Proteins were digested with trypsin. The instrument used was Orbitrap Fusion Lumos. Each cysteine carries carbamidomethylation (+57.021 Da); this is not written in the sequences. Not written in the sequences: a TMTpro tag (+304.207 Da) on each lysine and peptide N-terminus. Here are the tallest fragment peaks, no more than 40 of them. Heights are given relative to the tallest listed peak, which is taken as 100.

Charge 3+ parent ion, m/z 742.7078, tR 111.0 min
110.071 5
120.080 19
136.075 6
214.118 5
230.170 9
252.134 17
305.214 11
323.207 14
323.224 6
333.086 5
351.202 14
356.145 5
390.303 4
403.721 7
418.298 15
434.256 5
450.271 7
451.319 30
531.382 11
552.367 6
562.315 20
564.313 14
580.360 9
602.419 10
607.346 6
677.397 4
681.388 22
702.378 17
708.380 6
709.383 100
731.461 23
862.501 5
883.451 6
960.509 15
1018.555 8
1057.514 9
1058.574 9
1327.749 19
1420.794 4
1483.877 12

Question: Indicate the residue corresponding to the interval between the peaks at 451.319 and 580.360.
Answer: A residue mass of 129.043, that of glutamate (E), matches the observed gap of 129.041.

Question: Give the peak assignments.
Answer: y1 +K = 451.319, y2 +E = 580.360, y5 +GDM = 883.451, b1 +L = 418.298, b2 +L = 531.382, b3 +A = 602.419, b4 +E = 731.461, b5 +M = 862.501, b7-18 = 1018.555, a1 = 390.303, internal-CGD = 333.086, immonium F = 120.080, intact tag = 305.214

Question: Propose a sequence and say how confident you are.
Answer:
* LLAEMSSFCGDMEK (99%)

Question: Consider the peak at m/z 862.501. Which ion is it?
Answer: m/z 862.501 is b5: the first 5 residues (LLAEM), charge 1+.

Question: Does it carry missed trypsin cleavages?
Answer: No missed cleavages.